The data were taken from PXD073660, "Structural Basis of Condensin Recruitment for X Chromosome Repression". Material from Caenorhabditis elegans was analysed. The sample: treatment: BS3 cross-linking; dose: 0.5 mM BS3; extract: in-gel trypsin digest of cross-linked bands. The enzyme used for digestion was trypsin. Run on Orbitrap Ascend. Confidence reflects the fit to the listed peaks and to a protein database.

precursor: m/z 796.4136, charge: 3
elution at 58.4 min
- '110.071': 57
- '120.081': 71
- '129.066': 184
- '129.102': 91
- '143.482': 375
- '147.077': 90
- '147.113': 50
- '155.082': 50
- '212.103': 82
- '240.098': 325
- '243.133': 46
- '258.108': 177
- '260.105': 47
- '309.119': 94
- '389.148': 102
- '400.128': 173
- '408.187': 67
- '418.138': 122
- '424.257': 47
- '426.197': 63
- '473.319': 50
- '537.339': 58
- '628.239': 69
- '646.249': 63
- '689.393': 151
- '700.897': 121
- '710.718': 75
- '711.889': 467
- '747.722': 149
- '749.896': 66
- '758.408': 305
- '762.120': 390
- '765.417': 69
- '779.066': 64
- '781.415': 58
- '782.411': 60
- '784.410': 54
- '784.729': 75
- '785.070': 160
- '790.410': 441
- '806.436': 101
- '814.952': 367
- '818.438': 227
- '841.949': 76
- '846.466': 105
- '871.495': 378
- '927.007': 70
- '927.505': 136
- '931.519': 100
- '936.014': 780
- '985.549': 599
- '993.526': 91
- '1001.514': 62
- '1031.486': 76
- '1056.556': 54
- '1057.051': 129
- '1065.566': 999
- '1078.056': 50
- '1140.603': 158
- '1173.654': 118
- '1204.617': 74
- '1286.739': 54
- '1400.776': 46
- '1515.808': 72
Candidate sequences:
1) [Acetyl]-SQC[Carbamidomethyl]VELIDNINKIESEGLRK: 75%
2) something else: 25%
Neutral mass: 2386.219 Da
Ions assigned:
mz,ion
1065.566,y18^2
936.014,y16^2
985.549,y17^2
790.410,prec-H2O^3
871.495,y15^2
814.952,y14^2
240.098,b2-H2O
758.408,y13^2
818.438,y7
258.108,b2
400.128,b3-H2O
689.393,y6
927.505,y16-NH3^2
1057.051,y18-NH3^2
418.138,b3
700.897,y12^2
1173.654,y10
389.148,C[Carbamidomethyl]VE internal
806.436,y14-NH3^2
931.519,y8
129.102,y1-H2O
1515.808,y13
927.007,y16-H2O^2
628.239,b5-H2O
749.896,y13-NH3^2
646.249,b5
1286.739,y11
1056.556,y18-H2O^2
147.113,y1
473.319,y4
260.105,C[Carbamidomethyl]V internal
243.133,EL internal
1400.776,y12